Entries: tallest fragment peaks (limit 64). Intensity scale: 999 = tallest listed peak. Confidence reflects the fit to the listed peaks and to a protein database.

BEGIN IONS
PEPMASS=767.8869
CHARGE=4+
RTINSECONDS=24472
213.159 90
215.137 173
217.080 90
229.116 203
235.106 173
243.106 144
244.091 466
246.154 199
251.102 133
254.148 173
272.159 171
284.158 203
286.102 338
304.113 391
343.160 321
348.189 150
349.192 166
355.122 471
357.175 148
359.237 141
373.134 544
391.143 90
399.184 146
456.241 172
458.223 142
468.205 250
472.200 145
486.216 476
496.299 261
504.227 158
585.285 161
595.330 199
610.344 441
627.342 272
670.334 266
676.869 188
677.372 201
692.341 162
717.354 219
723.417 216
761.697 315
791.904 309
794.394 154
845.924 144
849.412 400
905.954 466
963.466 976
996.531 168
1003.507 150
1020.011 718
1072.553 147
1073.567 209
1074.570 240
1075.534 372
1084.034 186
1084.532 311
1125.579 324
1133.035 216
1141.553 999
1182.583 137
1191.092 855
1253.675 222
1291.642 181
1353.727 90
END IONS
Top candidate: AISDTSIVDQLDLDDDVKEC(cam)LINHIAR
Assignment confidence: very high
Not ruled out: nothing close
PTMs: carbamidomethylation on C20
Mass error: +1.7 ppm
Explained intensity: 69%
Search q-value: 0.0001
Protein: Eukaryotic translation initiation factor 2 subunit 1 (TRIADDRAFT_27982, B3S196)
Neutral mass: 3067.518 Da
Fragment assignments: internal IV (213.16) | internal DT (217.08) | internal LD (229.12) | internal DQ (244.09) | y2 (246.15) | b3-18 (254.15) | b3 (272.16) | internal SDT-18 (286.10) | internal SDT (304.11) | internal VDQ (343.16) | internal DQL (357.18) | y3 (359.24) | internal SDTS (391.14) | internal IVDQ (456.24) | internal DDVK (458.22) | internal DQLD (472.20) | y4 (496.30) | y5 (610.34) | y10^2 (627.34) | b7-18 (670.33) | y11^2 (676.87) | y11^2 iso1 (677.37) | y6 (723.42) | y13^2 (791.90) | y20^3 (794.39) | y14^2 (849.41) | y15^2 (905.95) | y16^2 (963.47) | y8 (996.53) | y17^2 (1020.01) | y18-17^2 (1075.53) | y18^2 (1084.03) | y18^2 iso1 (1084.53) | y9 (1125.58) | y19-17^2 (1133.04) | y19^2 (1141.55) | y20-17^2 (1182.58) | y20^2 (1191.09) | y10 (1253.68)

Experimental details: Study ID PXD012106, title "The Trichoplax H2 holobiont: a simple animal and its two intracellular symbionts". Taxon: Trichoplax sp. H2. Proteins were cut into peptides with trypsin. MS2 spectra: HCD, acquired on Q Exactive.